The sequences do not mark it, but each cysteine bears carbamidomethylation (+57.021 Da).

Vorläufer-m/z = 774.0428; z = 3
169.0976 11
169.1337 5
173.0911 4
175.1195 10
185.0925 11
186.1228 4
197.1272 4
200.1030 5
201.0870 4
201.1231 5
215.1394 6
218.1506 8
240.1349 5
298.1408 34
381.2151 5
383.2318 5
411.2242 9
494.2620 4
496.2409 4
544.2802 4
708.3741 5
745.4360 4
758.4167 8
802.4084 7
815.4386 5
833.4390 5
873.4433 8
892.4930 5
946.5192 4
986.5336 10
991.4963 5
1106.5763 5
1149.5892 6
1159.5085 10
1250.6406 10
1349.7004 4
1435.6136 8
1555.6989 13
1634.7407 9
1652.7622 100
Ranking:
  GSLPAEIPPVSDHTFYDFEAK (60%)
Measured neutral mass: 2319.107 Da
Peak identities: 201.12 -> y2-NH3, 218.15 -> y2, 240.13 -> b3-H2O, 298.14 -> internal PAE, 381.22 -> internal PPVS, 411.22 -> internal LPAE, 494.26 -> y4, 496.24 -> internal PPVSD, 1555.70 -> y13, 1634.74 -> y14-H2O, 1652.76 -> y14

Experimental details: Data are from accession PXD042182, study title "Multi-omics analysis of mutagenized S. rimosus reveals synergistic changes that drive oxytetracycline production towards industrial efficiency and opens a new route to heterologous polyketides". The sample analysed here came from Streptomyces rimosus subsp. rimosus. The peptides come from proteins digested with trypsin. MS instrument: Q Exactive HF. Fragments with a clear isotope pattern were recalculated as singly charged ions.